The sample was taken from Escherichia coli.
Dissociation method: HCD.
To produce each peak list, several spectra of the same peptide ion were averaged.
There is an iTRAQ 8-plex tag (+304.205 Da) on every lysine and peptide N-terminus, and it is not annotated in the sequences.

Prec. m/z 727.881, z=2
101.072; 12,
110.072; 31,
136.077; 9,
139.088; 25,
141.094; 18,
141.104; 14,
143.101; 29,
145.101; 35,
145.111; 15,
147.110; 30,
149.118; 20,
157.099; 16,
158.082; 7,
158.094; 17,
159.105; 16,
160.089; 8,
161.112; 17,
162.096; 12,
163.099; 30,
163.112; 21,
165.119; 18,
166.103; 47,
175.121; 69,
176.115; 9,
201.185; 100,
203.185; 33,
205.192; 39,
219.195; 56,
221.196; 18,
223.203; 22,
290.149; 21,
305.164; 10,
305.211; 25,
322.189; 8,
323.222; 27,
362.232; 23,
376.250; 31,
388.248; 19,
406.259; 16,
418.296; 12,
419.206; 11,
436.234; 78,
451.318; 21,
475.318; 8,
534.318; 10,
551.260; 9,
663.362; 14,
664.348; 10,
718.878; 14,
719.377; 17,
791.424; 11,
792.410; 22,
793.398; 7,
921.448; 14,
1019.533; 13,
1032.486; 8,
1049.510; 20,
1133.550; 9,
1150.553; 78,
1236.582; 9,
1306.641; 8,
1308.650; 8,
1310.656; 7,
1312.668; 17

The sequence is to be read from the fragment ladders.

With m/z 727.881 and charge 2+, the precursor has a neutral mass of 1453.747 Da.

In the y series, reading runs from the C-terminus and begins at water plus a proton (19.018):
y1 175.121: +156.103 = R
y2 322.189: +147.068 = F
y3 436.234: +114.045 = N
y4 551.260: +115.026 = D
y5 664.348: +113.088 = L/I
y6 792.410: +128.062 = Q
y7 921.448: +129.038 = E
y8 1049.510: +128.062 = Q
MH+ minus the last y ion: 405.24 = T with the terminal +304.21

Starting from a proton (1.007), the b series reads from the N-terminus:
b1 406.259: +405.252 = T with the terminal +304.21
b2 534.318: +128.059 = Q
b3 663.362: +129.044 = E
b4 791.424: +128.062 = Q
b6 1019.533: +228.109 = possibly D + L/I, or E + V, or M + P (order not shown)
Interval from the last b ion to the full peptide (MH+ less H2O): 417.21 = an open gap

Result: TQEQLDNFR, 1453.747 Da (calculated). The mass differences alone cannot distinguish L from I.

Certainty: 99%
Matched peaks: 101.07 -> imm(Q) | 158.09 -> y1-NH3 | 175.12 -> y1 | 305.16 -> y2-NH3 | 305.21 -> tag ion | 322.19 -> y2 | 406.26 -> b1 | 419.21 -> y3-NH3 | 436.23 -> y3 | 534.32 -> b2 | 551.26 -> y4 | 663.36 -> b3 | 664.35 -> y5 | 718.88 -> parent-H2O 2+ | 719.38 -> parent-NH3 2+ | 791.42 -> b4 | 792.41 -> y6 | 921.45 -> y7 | 1019.53 -> b6 | 1032.49 -> y8-NH3 | 1049.51 -> y8 | 1133.55 -> b7